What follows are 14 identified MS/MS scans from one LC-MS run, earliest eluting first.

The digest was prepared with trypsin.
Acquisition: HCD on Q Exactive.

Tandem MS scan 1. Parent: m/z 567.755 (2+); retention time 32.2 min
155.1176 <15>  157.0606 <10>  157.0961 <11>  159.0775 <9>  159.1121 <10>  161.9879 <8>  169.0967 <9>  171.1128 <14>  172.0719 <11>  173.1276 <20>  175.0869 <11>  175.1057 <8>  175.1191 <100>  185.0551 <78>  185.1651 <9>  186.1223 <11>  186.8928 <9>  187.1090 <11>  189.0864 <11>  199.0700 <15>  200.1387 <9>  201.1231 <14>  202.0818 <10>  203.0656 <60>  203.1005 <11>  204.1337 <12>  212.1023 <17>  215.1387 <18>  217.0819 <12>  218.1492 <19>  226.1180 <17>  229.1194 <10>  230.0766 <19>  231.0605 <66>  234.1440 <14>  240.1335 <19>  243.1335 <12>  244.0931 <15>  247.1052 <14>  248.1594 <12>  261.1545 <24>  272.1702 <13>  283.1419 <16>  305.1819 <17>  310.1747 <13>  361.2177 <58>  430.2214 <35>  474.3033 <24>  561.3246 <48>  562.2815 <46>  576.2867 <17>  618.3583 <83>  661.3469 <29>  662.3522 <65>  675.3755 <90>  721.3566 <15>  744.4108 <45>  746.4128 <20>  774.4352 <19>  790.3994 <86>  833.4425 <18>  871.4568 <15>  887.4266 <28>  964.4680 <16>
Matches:
- DDNDGGSLSVR (99%)
Peak labels: 159.1121 internal-SV-CO, 169.0967 internal-SV-H2O, 173.1276 internal-SL-CO, 175.1191 y1, 187.1090 internal-SV, 201.1231 internal-SL, 202.0818 internal-GGS, 203.0656 a2, 230.0766 internal-DN, 231.0605 b2, 272.1702 y5-H2O(2+), 361.2177 y3, 474.3033 y4, 561.3246 y5, 618.3583 y6, 675.3755 y7, 790.3994 y8, 887.4266 y9-NH3

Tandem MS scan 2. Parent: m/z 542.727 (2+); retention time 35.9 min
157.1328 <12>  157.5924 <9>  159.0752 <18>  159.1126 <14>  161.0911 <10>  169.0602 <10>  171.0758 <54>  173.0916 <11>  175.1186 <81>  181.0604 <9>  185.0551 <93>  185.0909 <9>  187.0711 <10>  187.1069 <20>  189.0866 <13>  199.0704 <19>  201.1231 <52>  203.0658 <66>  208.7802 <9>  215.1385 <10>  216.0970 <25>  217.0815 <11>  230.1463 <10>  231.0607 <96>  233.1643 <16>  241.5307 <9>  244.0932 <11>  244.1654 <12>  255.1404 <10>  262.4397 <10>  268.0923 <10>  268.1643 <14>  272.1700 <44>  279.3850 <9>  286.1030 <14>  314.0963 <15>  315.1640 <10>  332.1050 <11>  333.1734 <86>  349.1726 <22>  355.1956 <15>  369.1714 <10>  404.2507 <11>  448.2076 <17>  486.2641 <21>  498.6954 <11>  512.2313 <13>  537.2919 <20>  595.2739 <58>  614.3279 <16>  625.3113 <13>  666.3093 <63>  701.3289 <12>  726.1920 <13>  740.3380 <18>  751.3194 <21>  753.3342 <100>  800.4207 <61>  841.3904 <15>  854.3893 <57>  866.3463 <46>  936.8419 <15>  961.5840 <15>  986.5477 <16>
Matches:
- DDTSAFDGEK (95%)
Peak labels: 203.0658 a2, 231.0607 b2, 314.0963 b3-H2O, 315.1640 y3-H2O, 332.1050 b3, 333.1734 y3, 448.2076 y4, 595.2739 y5, 666.3093 y6, 753.3342 y7, 854.3893 y8

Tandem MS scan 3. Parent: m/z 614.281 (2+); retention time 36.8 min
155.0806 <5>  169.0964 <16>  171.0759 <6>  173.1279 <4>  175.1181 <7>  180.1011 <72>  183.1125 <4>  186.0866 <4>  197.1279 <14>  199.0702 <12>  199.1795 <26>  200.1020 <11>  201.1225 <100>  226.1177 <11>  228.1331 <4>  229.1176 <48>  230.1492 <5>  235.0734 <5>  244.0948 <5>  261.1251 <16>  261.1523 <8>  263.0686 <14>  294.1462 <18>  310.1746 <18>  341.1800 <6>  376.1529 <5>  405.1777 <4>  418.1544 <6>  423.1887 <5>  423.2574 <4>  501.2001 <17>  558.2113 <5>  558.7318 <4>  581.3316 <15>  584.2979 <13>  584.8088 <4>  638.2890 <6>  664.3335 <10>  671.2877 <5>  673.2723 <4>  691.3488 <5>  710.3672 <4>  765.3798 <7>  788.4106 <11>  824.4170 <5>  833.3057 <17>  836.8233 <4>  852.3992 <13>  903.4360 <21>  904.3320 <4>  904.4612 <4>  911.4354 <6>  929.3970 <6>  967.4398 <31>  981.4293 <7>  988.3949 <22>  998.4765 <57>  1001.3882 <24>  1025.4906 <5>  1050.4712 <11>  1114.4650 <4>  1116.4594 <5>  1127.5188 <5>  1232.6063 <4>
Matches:
- IM(ox)DSTGALEM(ox)K (90%)
Peak labels: 197.1279 b2-CH4SO, 230.1492 y2-CH4SO, 261.1251 b2, 294.1462 y2, 376.1529 b3, 405.1777 y3-H2O, 423.1887 y3, 664.3335 y6, 765.3798 y7, 788.4106 y8-CH4SO, 852.3992 y8, 903.4360 y9-CH4SO, 967.4398 y9, 1050.4712 y10-CH4SO, 1114.4650 y10

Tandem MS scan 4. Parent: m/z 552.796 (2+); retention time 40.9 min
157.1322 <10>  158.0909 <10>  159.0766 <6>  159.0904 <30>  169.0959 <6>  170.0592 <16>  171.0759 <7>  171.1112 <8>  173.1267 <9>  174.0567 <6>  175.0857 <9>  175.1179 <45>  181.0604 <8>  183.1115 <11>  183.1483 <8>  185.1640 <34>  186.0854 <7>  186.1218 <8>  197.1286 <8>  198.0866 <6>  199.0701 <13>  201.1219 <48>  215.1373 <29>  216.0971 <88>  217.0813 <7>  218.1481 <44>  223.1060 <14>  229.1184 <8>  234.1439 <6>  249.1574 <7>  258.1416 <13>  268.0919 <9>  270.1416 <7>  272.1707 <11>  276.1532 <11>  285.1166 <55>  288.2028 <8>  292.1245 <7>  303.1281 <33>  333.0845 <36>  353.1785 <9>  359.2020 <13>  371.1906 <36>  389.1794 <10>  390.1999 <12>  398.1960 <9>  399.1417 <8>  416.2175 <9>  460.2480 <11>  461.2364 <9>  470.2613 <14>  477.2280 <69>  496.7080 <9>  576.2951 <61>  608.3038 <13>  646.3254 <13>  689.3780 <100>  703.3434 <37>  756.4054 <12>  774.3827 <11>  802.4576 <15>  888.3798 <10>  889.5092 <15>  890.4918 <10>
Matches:
- TNSIIVSGDAK (95%)
Peak labels: 198.0866 b2-H2O, 199.0701 b2-NH3, 201.1219 y2-NH3, 216.0971 b2, 218.1481 y2, 285.1166 b3-H2O, 303.1281 b3, 390.1999 y4, 398.1960 b4-H2O, 416.2175 b4, 477.2280 y5, 576.2951 y6, 689.3780 y7, 802.4576 y8

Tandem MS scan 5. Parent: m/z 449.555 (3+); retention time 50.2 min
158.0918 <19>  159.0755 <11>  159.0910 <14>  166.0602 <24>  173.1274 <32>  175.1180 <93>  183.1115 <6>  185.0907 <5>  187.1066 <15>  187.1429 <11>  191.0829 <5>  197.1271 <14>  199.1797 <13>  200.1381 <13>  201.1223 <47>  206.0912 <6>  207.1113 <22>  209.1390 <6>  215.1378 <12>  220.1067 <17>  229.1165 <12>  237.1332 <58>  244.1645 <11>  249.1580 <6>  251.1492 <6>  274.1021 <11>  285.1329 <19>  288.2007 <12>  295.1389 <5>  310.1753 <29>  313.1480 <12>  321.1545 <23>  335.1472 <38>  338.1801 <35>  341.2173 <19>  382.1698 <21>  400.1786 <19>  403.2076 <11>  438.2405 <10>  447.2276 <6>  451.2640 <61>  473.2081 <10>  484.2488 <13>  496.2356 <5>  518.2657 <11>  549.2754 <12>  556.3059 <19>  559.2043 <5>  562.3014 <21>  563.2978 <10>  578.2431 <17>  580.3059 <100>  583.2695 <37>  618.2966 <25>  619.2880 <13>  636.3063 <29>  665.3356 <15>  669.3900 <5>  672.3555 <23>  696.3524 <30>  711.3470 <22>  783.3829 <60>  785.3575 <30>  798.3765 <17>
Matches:
- VHPSQSMELYR (99%)
Peak labels: 158.0918 y1-NH3, 175.1180 y1, 185.0907 internal-PS, 209.1390 a2, 237.1332 b2, 295.1389 internal-PSQ-H2O, 313.1480 internal-PSQ, 321.1545 y2-NH3, 338.1801 y2, 400.1786 internal-PSQS, 403.2076 b4-H2O, 451.2640 y3, 496.2356 b9-H2O(2+), 549.2754 b5, 580.3059 y4, 618.2966 b6-H2O, 636.3063 b6, 711.3470 y5, 798.3765 y6

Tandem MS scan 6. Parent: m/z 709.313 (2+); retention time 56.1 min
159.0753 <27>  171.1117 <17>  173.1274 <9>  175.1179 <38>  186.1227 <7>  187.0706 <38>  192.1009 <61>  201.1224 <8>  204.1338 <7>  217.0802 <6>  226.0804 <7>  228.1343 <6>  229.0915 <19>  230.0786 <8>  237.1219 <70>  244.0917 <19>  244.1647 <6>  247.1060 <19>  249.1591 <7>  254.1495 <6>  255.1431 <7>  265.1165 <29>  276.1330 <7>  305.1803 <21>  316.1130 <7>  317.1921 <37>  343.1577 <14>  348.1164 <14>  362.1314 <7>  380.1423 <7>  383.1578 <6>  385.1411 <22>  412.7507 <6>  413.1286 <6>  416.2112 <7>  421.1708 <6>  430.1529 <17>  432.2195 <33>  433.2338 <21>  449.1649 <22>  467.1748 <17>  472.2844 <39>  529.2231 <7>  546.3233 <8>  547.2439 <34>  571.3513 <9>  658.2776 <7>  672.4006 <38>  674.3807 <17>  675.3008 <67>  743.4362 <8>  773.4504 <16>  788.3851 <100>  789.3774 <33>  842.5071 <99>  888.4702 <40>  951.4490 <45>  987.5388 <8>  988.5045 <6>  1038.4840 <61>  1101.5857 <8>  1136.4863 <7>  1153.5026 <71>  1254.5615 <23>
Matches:
- YTDSYLQDDAAR (99%)
Peak labels: 159.0753 internal-DA-CO, 175.1179 y1, 187.0706 internal-DA, 217.0802 internal-TD, 237.1219 a2, 244.0917 internal-QD, 247.1060 b2-H2O, 265.1165 b2, 317.1921 y3, 362.1314 b3-H2O, 380.1423 b3, 430.1529 internal-QDDA, 432.2195 y4, 449.1649 b4-H2O, 467.1748 b4, 547.2439 y5, 658.2776 y6-NH3, 675.3008 y6, 788.3851 y7, 951.4490 y8, 1038.4840 y9, 1136.4863 y10-NH3, 1153.5026 y10, 1254.5615 y11

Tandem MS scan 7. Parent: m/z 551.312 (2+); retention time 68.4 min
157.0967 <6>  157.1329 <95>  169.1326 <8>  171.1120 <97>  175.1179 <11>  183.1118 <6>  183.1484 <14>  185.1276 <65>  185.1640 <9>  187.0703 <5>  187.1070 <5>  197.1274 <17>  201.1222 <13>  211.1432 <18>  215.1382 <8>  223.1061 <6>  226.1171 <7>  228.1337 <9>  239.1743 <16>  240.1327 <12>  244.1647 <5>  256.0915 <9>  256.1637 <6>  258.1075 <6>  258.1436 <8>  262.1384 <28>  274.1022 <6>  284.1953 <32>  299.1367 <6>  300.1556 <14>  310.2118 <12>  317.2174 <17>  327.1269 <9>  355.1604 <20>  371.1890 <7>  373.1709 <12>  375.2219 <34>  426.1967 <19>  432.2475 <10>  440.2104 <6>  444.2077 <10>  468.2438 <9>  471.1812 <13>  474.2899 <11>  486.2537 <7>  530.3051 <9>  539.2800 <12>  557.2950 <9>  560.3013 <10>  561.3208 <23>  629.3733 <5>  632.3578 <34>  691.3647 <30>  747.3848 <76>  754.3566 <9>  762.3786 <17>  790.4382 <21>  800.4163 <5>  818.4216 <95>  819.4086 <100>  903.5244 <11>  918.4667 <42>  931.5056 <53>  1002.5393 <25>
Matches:
- VALADASVIDK (99%)
Peak labels: 171.1120 b2, 240.1327 internal-ASV-H2O, 256.0915 internal-DAS-H2O, 256.1637 internal-ALA, 258.1075 internal-ADA, 258.1436 internal-ASV, 262.1384 y2, 274.1022 internal-DAS, 284.1953 b3, 300.1556 internal-LAD, 371.1890 internal-ALAD, 373.1709 internal-DASV, 375.2219 y3, 474.2899 y4, 561.3208 y5, 632.3578 y6, 747.3848 y7, 800.4163 y8-H2O, 818.4216 y8, 931.5056 y9, 1002.5393 y10

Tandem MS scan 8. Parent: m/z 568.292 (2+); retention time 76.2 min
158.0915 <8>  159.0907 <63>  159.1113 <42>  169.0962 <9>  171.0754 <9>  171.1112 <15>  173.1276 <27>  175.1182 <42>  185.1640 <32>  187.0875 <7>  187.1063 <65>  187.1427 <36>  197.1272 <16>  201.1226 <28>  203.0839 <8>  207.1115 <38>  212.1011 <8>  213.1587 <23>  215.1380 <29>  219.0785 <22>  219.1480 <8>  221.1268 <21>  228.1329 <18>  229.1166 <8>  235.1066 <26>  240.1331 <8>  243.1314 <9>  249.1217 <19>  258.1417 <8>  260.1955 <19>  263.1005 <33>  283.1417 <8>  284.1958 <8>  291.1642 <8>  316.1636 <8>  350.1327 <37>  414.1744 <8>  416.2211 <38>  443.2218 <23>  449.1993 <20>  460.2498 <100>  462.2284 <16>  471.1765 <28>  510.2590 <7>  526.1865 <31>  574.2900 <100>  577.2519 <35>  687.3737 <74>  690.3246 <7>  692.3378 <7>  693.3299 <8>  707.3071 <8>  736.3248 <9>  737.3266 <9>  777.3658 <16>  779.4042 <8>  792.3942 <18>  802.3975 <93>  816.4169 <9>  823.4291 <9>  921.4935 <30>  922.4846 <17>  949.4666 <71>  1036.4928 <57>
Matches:
- VSFDINPTSR (99%)
Peak labels: 158.0915 y1-NH3, 159.1113 a2, 169.0962 b2-H2O, 175.1182 y1, 187.1063 b2, 201.1226 internal-DI-CO, 207.1115 internal-SF-CO, 212.1011 internal-NP, 228.1329 internal-IN, 229.1166 internal-DI, 235.1066 internal-SF, 263.1005 internal-FD, 316.1636 b3-H2O, 350.1327 internal-SFD, 443.2218 y4-NH3, 449.1993 b4, 460.2498 y4, 574.2900 y5, 687.3737 y6, 802.3975 y7, 949.4666 y8, 1036.4928 y9

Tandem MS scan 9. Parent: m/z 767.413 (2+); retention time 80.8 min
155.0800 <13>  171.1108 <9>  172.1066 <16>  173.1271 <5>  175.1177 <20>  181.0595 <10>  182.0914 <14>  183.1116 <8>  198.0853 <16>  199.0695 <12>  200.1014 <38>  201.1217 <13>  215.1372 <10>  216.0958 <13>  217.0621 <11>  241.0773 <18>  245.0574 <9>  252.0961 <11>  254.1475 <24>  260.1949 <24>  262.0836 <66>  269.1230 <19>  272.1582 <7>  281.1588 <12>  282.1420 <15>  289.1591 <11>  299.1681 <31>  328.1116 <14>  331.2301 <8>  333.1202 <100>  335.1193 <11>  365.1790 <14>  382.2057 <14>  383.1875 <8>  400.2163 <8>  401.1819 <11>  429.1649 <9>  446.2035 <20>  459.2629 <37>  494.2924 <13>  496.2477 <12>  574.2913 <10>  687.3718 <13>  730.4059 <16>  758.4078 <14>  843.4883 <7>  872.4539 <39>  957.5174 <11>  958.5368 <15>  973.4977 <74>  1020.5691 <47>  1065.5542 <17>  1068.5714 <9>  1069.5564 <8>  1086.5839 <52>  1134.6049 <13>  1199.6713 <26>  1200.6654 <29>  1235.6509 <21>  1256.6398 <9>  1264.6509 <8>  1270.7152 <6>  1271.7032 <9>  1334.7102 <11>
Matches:
- QAVTNPTNTLYAIK (99%)
Peak labels: 172.1066 a2, 182.0914 b2-H2O, 200.1014 b2, 254.1475 internal-AVT-H2O, 260.1949 y2, 272.1582 internal-AVT, 281.1588 b3-H2O, 282.1420 b3-NH3, 299.1681 b3, 331.2301 y3, 382.2057 b4-H2O, 383.1875 b4-NH3, 400.2163 b4, 494.2924 y4, 496.2477 b5-H2O, 758.4078 precursor-H2O(2+), 1020.5691 y9, 1134.6049 y10, 1235.6509 y11, 1334.7102 y12

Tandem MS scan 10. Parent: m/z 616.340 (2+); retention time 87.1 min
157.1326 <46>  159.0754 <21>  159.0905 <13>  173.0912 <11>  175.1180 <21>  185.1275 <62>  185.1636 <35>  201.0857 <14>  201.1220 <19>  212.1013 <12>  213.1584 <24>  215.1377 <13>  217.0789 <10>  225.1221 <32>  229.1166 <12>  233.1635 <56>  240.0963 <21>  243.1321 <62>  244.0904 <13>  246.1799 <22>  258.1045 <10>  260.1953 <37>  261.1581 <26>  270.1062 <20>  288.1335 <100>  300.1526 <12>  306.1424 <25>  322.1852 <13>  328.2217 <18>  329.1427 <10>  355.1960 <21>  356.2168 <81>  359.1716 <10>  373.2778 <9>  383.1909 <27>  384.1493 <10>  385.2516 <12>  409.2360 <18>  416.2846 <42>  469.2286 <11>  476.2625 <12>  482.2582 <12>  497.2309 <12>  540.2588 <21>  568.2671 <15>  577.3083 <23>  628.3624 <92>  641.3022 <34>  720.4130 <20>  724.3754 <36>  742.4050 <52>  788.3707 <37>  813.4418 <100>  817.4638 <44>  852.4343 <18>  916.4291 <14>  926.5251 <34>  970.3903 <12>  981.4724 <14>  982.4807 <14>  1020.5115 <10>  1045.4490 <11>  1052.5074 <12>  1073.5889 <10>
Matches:
- GTFLANPDGIVK (95%)
Peak labels: 159.0754 b2, 246.1799 y2, 270.1062 internal-PDG, 288.1335 b3-H2O, 306.1424 b3, 383.1909 internal-PDGI, 384.1493 internal-NPDG, 416.2846 y4, 482.2582 internal-PDGIV, 628.3624 y6, 742.4050 y7, 813.4418 y8, 926.5251 y9, 1073.5889 y10

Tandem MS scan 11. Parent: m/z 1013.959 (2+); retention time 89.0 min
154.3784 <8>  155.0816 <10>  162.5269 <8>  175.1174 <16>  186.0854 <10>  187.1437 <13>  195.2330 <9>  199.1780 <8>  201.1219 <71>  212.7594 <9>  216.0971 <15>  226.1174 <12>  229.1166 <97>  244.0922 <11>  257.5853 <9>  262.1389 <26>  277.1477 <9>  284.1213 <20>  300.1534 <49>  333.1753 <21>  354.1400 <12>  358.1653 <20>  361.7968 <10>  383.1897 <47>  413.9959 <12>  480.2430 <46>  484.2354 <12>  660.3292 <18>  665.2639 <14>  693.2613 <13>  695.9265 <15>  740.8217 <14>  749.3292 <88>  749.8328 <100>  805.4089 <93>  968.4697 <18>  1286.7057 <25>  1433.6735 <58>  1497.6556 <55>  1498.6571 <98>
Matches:
- DIATEPGNNM(ox)YPEVFADK (90%)
Peak labels: 155.0816 internal-PG, 201.1219 a2, 229.1166 b2, 262.1389 y2, 284.1213 internal-EPG, 300.1534 b3, 333.1753 y3, 383.1897 b4-H2O, 480.2430 y4, 693.2613 internal-PGNNM(ox)Y, 740.8217 y13-NH3(2+), 749.3292 y13(2+), 749.8328 y13(2+) M+1, 805.4089 y7, 968.4697 y8, 1497.6556 y13, 1498.6571 y13 M+1

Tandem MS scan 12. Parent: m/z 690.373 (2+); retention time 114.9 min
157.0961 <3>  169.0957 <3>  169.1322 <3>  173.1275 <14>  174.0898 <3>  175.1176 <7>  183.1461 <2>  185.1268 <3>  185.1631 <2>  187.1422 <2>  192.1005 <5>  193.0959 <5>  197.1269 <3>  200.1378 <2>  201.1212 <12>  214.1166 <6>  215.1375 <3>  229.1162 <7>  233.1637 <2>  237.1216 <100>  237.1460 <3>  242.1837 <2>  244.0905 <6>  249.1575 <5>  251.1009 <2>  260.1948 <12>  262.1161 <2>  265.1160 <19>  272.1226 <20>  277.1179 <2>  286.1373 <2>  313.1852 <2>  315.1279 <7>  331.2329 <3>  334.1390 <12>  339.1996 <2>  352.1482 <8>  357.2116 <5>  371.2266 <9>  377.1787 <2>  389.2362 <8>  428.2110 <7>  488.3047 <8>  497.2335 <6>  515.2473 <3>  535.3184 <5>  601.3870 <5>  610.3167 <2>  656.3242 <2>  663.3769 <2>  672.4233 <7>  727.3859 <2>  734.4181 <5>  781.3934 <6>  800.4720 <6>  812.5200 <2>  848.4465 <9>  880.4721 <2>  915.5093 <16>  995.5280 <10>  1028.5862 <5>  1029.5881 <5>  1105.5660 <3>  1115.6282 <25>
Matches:
- VGDLFNAQGFALK (90%)
Peak labels: 157.0961 b2, 242.1837 y2-H2O, 260.1948 y2, 272.1226 b3, 331.2329 y3, 535.3184 y5, 663.3769 y6, 734.4181 y7, 848.4465 y8, 995.5280 y9

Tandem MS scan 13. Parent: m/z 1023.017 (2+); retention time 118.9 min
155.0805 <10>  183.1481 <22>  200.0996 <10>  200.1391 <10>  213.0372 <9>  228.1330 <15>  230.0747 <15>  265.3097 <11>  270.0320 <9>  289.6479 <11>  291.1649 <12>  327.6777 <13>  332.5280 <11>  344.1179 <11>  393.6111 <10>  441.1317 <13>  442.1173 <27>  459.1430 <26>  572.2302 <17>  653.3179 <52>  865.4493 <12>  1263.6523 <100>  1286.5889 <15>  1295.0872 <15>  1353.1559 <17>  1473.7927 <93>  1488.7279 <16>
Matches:
- DNGGDIPIPSDVLVGSQFSK (90%)
Peak labels: 230.0747 b2, 344.1179 b4, 441.1317 b5-H2O, 442.1173 b5-NH3, 459.1430 b5, 572.2302 b6, 653.3179 y6, 1263.6523 y12, 1473.7927 y14

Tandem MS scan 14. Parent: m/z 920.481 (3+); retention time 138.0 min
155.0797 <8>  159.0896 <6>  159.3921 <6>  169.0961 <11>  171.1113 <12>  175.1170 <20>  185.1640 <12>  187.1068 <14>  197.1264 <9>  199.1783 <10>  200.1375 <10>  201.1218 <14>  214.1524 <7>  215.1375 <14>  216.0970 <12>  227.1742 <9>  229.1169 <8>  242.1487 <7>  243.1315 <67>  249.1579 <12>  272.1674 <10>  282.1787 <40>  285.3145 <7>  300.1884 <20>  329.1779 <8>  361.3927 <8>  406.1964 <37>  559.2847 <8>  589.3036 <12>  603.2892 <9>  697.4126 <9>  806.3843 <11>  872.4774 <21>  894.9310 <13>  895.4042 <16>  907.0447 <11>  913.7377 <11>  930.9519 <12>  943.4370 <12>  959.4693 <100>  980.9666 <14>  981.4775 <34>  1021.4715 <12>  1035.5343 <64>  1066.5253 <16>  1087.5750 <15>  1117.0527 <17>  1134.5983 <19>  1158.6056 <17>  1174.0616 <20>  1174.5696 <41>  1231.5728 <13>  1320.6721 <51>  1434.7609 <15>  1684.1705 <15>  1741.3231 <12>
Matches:
- VSIIDTGLTAWESEVAKPTGATELDR (90%)
Peak labels: 159.0896 imm(W), 169.0961 b2-H2O, 175.1170 y1, 187.1068 b2, 282.1787 b3-H2O, 300.1884 b3, 894.9310 y16(2+), 959.4693 y9, 980.9666 y18(2+), 1158.6056 y11, 1174.0616 y22(2+), 1174.5696 y22(2+) M+1